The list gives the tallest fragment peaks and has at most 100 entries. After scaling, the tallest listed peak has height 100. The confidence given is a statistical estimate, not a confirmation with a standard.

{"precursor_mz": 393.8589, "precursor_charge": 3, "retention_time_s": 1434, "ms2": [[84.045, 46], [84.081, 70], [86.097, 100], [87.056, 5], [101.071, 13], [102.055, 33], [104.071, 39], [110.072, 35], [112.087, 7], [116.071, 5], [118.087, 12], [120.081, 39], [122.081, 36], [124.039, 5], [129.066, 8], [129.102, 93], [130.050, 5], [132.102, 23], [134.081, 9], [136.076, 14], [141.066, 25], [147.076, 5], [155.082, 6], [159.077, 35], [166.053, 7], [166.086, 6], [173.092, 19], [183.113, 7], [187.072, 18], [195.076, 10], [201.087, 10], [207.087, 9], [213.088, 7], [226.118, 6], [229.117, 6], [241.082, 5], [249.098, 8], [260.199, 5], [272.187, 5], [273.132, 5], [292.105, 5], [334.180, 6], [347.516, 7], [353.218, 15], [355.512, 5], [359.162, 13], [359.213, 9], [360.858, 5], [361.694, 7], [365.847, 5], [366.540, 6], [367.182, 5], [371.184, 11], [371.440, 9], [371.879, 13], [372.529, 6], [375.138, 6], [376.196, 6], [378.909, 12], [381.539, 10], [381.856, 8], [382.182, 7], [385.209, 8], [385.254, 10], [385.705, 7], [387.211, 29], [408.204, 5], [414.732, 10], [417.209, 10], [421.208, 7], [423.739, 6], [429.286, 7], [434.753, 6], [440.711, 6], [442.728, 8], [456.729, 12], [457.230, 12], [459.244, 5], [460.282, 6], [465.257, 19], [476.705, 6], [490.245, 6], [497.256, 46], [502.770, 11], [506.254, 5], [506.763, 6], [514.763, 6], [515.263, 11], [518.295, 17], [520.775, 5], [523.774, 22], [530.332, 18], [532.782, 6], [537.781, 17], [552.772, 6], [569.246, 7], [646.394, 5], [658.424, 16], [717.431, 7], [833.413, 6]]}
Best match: GEM[+15.9949]EAKTREL, probability 90%
Modified residues: oxidation on M3 | Chemical formula: C47H82N14O19S | Precursor mass error: -4.5 ppm | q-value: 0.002 | Protein match: Regulator of nonsense transcripts 3A (UPF3A, Q9H1J1) | Residues: 200-209 | Protein's organism: Homo sapiens | Observed mass: 1178.555 Da | Order taken from the database: G1-E2, T7-E9
Labelled peaks: 86.097 (imm L/I), 84.081 (imm K-NH3), 84.045 (imm E-H2O), 497.256 (y8²⁺), 159.077 (a2), 102.055 (imm E), 132.102 (y1), 465.257 (y8-CH4SO²⁺), 187.072 (b2), 518.295 (y4), 414.732 (y7-H2O²⁺), 359.213 (y6²⁺), 112.087 (imm R-NH3), 717.431 (y6), 552.772 (y9-H2O²⁺), 423.739 (y7²⁺), 372.529 (prec-CH4SO³⁺), 646.394 (y5)

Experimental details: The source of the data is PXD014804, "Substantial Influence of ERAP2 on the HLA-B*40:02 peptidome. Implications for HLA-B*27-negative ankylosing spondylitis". Taxon: Homo sapiens. Conditions of this sample: strain: HMy2.C1R transfected with HLA-B*40:02; material: B lymphoblastoid cells; extract: HLA class I-bound peptides (W6/32 immunoaffinity, acid elution). Enzyme: none (no digestion step). Instrument and fragmentation method: Q Exactive, HCD.